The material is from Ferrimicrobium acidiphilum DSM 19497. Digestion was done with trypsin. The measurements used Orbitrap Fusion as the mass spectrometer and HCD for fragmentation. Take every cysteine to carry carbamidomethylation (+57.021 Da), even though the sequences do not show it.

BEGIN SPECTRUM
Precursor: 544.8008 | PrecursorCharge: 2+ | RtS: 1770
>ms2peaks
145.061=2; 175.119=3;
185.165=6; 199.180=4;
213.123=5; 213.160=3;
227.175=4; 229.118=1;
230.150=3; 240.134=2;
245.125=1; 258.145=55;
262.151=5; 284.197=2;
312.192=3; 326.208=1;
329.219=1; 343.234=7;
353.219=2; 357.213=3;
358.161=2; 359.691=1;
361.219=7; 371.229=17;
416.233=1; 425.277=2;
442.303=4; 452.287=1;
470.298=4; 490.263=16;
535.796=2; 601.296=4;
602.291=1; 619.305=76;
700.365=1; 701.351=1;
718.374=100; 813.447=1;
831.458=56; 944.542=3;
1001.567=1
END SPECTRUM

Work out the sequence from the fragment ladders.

The precursor has m/z 544.8008 and charge 2+, which gives a neutral mass of 1087.587 Da.

Beginning at water plus a proton (19.018), read the y ions from the C-terminus:
y1 175.119: +156.101 = R
y2 262.151: +87.032 = S
y3 361.219: +99.068 = V
y4 490.263: +129.044 = E
y5 619.305: +129.042 = E
y6 718.374: +99.069 = V
y7 831.458: +113.084 = L/I
y8 944.542: +113.084 = L/I
y9 1001.567: +57.025 = G
From: last y ion; to: whole peptide (MH+); difference: 87.03 = S

b-ion ladder, read starting at the N-terminus, from a single proton (1.007):
b2 145.061: +144.054 = a gap that could be G + S
b3 258.145: +113.084 = L/I
b4 371.229: +113.084 = L/I
b5 470.298: +99.069 = V

The matched peptide is SGLLVEEVSR, calculated mass 1087.587 Da. Note that the steps do not separate L from I.

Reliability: 0.99
Labelled peaks: 175.119 [y1], 262.151 [y2], 361.219 [y3], 490.263 [y4], 619.305 [y5], 718.374 [y6], 359.691 [y6++], 831.458 [y7], 416.233 [y7++], 944.542 [y8], 1001.567 [y9], 145.061 [b2], 258.145 [b3], 371.229 [b4], 470.298 [b5], 245.125 [y2-NH3], 601.296 [y5-H2O], 700.365 [y6-H2O], 701.351 [y6-NH3], 813.447 [y7-H2O], 240.134 [b3-H2O], 353.219 [b4-H2O], 452.287 [b5-H2O], 230.150 [a3], 343.234 [a4], 442.303 [a5], 535.796 [parent-H2O++], 185.165 [int. LV-CO], 199.180 [int. LL-CO], 213.160 [int. LV], 227.175 [int. LL], 229.118 [int. VE], 284.197 [int. GLL], 358.161 [int. VEE]